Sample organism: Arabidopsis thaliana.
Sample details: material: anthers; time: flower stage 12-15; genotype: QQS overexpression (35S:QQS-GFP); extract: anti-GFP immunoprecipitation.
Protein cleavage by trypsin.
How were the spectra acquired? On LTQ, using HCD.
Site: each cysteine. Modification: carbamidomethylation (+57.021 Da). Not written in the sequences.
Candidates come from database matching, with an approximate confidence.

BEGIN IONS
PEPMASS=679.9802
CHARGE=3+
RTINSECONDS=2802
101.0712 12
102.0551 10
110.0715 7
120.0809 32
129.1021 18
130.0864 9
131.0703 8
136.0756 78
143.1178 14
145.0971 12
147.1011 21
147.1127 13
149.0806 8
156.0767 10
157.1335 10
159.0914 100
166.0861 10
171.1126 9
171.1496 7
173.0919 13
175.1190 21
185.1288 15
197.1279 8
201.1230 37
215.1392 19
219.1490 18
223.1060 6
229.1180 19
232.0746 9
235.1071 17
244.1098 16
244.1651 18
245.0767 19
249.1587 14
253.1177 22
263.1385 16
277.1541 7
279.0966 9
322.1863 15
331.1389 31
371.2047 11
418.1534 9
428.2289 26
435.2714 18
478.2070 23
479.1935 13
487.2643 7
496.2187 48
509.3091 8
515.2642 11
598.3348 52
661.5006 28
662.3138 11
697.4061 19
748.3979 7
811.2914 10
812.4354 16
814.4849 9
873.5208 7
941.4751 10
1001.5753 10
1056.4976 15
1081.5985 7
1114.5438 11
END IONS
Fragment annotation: 175.1190 -> y1 +R; 322.1863 -> y2 +F; 435.2714 -> y3 +I; 598.3348 -> y4 +Y; 697.4061 -> y5 +V; 812.4354 -> y6 +D; 941.4751 -> y7 +E; 1056.4976 -> y8 +D; 173.0919 -> b2 +TA; 145.0971 -> a2; 102.0551 -> imm E; 120.0809 -> imm F; 136.0756 -> imm Y
Best match: TATLCNASYDEDVYIFR (confidence 0.99)
Chemical formula: C89H132N22O31S | Calculated monoisotopic mass: 2036.9150 Da | Error: +1.9 ppm | Explained intensity: 28% | Precursor neutral mass: 2036.919 Da